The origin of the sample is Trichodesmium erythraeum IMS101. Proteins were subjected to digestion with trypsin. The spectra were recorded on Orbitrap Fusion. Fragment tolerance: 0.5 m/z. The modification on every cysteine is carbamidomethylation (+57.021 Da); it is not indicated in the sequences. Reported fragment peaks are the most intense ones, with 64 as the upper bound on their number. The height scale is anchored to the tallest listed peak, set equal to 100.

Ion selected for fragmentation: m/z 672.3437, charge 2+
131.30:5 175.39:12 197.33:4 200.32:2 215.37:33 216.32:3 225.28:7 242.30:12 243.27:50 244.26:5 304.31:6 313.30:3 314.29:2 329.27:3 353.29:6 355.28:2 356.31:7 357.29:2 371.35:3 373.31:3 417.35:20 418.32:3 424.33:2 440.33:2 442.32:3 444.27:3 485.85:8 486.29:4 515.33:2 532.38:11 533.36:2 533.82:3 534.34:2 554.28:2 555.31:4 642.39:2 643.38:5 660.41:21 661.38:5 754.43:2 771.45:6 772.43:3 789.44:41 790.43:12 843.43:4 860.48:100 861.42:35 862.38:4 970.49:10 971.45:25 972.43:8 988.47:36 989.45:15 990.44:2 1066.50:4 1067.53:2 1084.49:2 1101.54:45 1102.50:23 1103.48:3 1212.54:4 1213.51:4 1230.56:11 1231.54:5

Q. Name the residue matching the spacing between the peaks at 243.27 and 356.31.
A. Gap 113.04: leucine or isoleucine (L/I), residue mass 113.08.

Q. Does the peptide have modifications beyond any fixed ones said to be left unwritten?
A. No, there is none to report.

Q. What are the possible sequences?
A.
- IELQAEQDIER, 99%

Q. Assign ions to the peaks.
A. 175.39 [y1]; 304.31 [y2]; 417.35 [y3]; 532.38 [y4]; 660.41 [y5]; 789.44 [y6]; 860.48 [y7]; 988.47 [y8]; 1101.54 [y9]; 1230.56 [y10]; 243.27 [b2]; 356.31 [b3]; 555.31 [b5]; 515.33 [y4-NH3]; 642.39 [y5-H2O]; 643.38 [y5-NH3]; 771.45 [y6-H2O]; 843.43 [y7-NH3]; 970.49 [y8-H2O]; 971.45 [y8-NH3]; 485.85 [y8-H2O++]; 225.28 [b2-H2O]; 215.37 [a2]; 357.29 [b3 isotope]; 418.32 [y3 isotope]; 533.36 [y4 isotope]; 661.38 [y5 isotope]; 790.43 [y6 isotope]; 861.42 [y7 isotope]; 972.43 [y8-NH3 isotope]; 989.45 [y8 isotope]; 1102.50 [y9 isotope]; 1231.54 [y10 isotope]

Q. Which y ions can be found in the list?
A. y1, y2, y3, y4, y5, y6, y7, y8, y9 and y10.

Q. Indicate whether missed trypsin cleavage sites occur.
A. None present.

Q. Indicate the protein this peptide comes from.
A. ATP synthase subunit b (atpF, Q112Z4), residues 107 to 117.

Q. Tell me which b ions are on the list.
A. b2, b3 and b5.